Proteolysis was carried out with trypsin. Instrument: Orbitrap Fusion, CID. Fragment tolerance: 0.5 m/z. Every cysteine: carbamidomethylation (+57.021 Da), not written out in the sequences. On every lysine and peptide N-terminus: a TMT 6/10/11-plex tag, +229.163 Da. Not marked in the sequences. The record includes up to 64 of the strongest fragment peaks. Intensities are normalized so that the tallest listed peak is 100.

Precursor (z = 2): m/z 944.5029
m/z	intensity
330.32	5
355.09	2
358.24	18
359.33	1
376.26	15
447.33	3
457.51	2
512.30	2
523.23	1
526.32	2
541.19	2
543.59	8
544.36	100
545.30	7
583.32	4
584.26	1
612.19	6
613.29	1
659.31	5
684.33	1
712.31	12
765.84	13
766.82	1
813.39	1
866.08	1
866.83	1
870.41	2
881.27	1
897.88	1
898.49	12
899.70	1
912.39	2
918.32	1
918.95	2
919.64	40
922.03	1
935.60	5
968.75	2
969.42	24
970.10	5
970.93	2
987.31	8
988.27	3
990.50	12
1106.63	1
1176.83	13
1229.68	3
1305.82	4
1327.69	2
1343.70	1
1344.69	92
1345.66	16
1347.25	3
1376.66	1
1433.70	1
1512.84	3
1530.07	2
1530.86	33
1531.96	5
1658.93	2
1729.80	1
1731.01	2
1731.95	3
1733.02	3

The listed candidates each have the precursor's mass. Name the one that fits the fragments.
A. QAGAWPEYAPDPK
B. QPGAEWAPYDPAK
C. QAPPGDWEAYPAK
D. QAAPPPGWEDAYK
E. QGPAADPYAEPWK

Result: B, QPGAEWAPYDPAK.

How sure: 0.99
Peak annotations: y3 = 544.36 | b10 = 1344.69 | y6 = 919.64 | y12 = 1530.86 | b7 = 969.42 | b1 = 358.24 | b10 13C = 1345.66 | y1 = 376.26 | y12++ = 765.84 | y8 = 1176.83 | b5 = 712.31 | b6 = 898.49 | y7 = 990.50 | y3 13C = 545.30 | p-H2O++ = 935.60 | a1 = 330.32 | y4 = 659.31 | y12 13C = 1531.96 | y9 = 1305.82 | b4 = 583.32 | y2 = 447.33 | b9 = 1229.68 | y3-H2O = 526.32 | b10-NH3 = 1327.69 | b3 = 512.30 | b4 13C = 584.26